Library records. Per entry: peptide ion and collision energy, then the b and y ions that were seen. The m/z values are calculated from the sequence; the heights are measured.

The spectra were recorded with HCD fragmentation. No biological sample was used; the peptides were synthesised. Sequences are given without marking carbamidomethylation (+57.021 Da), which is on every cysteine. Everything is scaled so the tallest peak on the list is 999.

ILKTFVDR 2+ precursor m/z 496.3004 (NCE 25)
175.119   124 "y1"; 227.175   233 "b2"; 290.146   28 "y2"
355.270   61 "b3"; 383.216   999 "y6++"; 389.214   61 "y3"
439.758   404 "y7++"; 456.318   92 "b4"; 536.283   237 "y4"
637.330   927 "y5"; 765.425   859 "y6"; 817.482   51 "b7"
878.509   120 "y7"

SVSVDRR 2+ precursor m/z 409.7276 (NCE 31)
175.119   999 "y1"; 187.108   561 "b2"; 273.161   46 "y4++"
274.140   99 "b3"; 316.677   322 "y5++"; 331.220   532 "y2"
366.212   167 "y6++"; 446.247   65 "y3"; 488.235   51 "b5"
632.347   255 "y5"; 644.336   126 "b6"

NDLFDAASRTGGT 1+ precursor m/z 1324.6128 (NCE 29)
230.077   12 "b2"; 343.161   37 "b3"; 491.257   20 "y5"
578.289   21 "y6"; 649.326   32 "y7"; 720.363   999 "y8"
747.331   21 "b7"; 834.363   11 "b8"; 835.390   41 "y9"
990.464   93 "b9"; 1091.512   22 "b10"; 1095.543   791 "y11"
1148.533   11 "b11"; 1205.555   34 "b12"; 1210.570   27 "y12"

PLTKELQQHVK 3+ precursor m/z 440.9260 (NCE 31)
147.113   384 "y1"; 211.144   227 "b2"; 246.181   191 "y2"
285.168   45 "b5++"; 341.710   76 "b6++"; 376.724   46 "y6++"
383.240   104 "y3"; 405.740   30 "b7++"; 440.287   99 "b4"
469.769   22 "b8++"; 505.293   330 "y8++"; 511.299   162 "y4"
538.298   216 "b9++"; 555.817   999 "y9++"; 569.329   62 "b5"
587.833   89 "b10++"; 612.359   891 "y10++"; 639.357   259 "y5"
752.441   223 "y6"; 881.484   336 "y7"; 938.531   59 "b8"
1009.579   67 "y8"

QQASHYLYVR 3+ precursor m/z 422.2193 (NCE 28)
175.119   192 "y1"; 219.129   10 "y3++"; 257.124   21 "b2"
274.187   209 "y2"; 275.671   7 "y4++"; 276.630   23 "b5++"
357.203   43 "y5++"; 358.162   8 "b6++"; 415.194   5 "b4"
425.732   511 "y6++"; 437.251   999 "y3"; 469.248   448 "y7++"
504.767   617 "y8++"; 550.335   954 "y4"; 552.253   40 "b5"
568.796   26 "y9++"; 713.398   842 "y5"; 850.457   52 "y6"
937.489   29 "y7"

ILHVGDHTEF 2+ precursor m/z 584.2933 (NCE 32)
166.086   702 "y1"; 227.175   141 "b2"; 295.129   61 "y2"
364.234   744 "b3"; 386.709   223 "b7++"; 437.233   157 "b8++"
463.303   130 "b4"; 471.209   999 "y8++"; 501.754   290 "b9++"
527.751   163 "y9++"; 533.235   133 "y4"; 635.351   131 "b6"
705.284   370 "y6"; 772.410   162 "b7"; 804.352   492 "y7"
873.458   81 "b8"; 941.411   564 "y8"

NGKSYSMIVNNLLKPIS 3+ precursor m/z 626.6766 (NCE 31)
106.050   369 "y1"; 172.072   15 "b2"; 219.134   80 "y2"
300.167   68 "b3"; 316.187   999 "y3"; 384.671   68 "b7++"
387.199   52 "b4"; 441.213   78 "b8++"; 444.282   490 "y4"
490.747   79 "b9++"; 547.769   95 "b10++"; 550.262   70 "b5"
557.366   562 "y5"; 604.790   282 "b11++"; 637.294   213 "b6"
661.332   211 "b12++"; 670.450   158 "y6"; 768.334   864 "b7"
781.922   25 "b14++"; 784.493   165 "y7"; 830.448   36 "b15++"
881.419   555 "b8"; 898.536   254 "y8"; 980.487   141 "b9"
997.604   86 "y9"; 1094.530   42 "b10"; 1208.573   65 "b11"
1321.657   35 "b12"; 1434.741   57 "b13"

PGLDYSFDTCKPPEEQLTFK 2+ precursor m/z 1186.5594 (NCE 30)
147.113   60 "y1"; 155.081   79 "b2"; 268.166   98 "b3"
294.181   118 "y2"; 383.193   490 "b4"; 395.229   227 "y3"
508.313   117 "y4"; 546.256   144 "b5"; 633.288   97 "b6"
636.372   100 "y5"; 739.371   12 "y12++"; 765.414   92 "y6"
780.356   70 "b7"; 868.877   14 "b15++"; 870.419   15 "y14++"
894.457   20 "y7"; 895.383   293 "b8"; 913.935   32 "y15++"
932.907   17 "b16++"; 989.449   50 "b17++"; 991.509   126 "y8"
995.467   115 "y16++"; 1039.972   53 "b18++"; 1052.980   42 "y17++"
1088.562   999 "y9"; 1109.522   18 "y18++"; 1113.507   19 "b19++"
1138.033   45 "y19++"; 1156.462   47 "b10"; 1216.657   89 "y10"
1284.557   335 "b11"; 1376.688   60 "y11"; 1381.609   48 "b12"
1477.736   136 "y12"; 1592.762   71 "y13"; 1607.705   33 "b14"
1736.747   19 "b15"; 1739.831   35 "y14"; 1826.863   34 "y15"

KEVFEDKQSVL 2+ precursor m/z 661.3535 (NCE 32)
132.102   227 "y1"; 231.170   333 "y2"; 258.145   462 "b2"
318.202   53 "y3"; 357.213   999 "b3"; 438.727   61 "b7++"
446.261   101 "y4"; 502.756   371 "b8++"; 504.282   471 "b4"
532.785   55 "y9++"; 546.272   798 "b9++"; 574.356   284 "y5"
595.806   878 "b10++"; 633.324   496 "b5"; 689.383   383 "y6"
748.351   921 "b6"; 818.425   408 "y7"; 876.446   680 "b7"
965.494   782 "y8"; 1004.505   435 "b8"; 1064.562   685 "y9"
1091.537   351 "b9"; 1190.605   58 "b10"; 1193.605   395 "y10"